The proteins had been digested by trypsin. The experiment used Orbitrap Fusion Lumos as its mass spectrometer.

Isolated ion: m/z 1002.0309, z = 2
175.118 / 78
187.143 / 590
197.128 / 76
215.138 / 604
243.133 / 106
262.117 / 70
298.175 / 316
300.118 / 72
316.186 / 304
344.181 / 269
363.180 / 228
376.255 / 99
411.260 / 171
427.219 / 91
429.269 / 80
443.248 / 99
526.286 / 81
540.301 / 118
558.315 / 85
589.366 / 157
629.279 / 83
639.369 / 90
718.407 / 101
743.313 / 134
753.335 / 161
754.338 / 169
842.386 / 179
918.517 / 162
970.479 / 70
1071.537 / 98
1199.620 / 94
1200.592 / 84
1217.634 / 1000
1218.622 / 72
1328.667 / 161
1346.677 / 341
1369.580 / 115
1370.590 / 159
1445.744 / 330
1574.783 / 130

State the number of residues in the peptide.
Residues: 18.

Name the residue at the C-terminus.
The residue is lysine (K).

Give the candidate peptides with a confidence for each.
TITLEVEPSDSIENVKTK
Estimated confidence: confident, 99%

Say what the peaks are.
187.143 -> a2, 197.128 -> b2-H2O, 215.138 -> b2, 243.133 -> internal-LE, 298.175 -> b3-H2O, 300.118 -> internal-PSD, 316.186 -> b3, 344.181 -> internal-TLE, 376.255 -> y3, 411.260 -> b4-H2O, 429.269 -> b4, 443.248 -> internal-TLEV, 540.301 -> b5-H2O, 558.315 -> b5, 589.366 -> y5, 629.279 -> internal-PSDSIE, 639.369 -> b6-H2O, 718.407 -> y6, 918.517 -> y8, 1199.620 -> y11-H2O, 1217.634 -> y11, 1328.667 -> y12-H2O, 1346.677 -> y12, 1445.744 -> y13, 1574.783 -> y14

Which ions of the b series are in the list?
b2, b3, b4 and b5.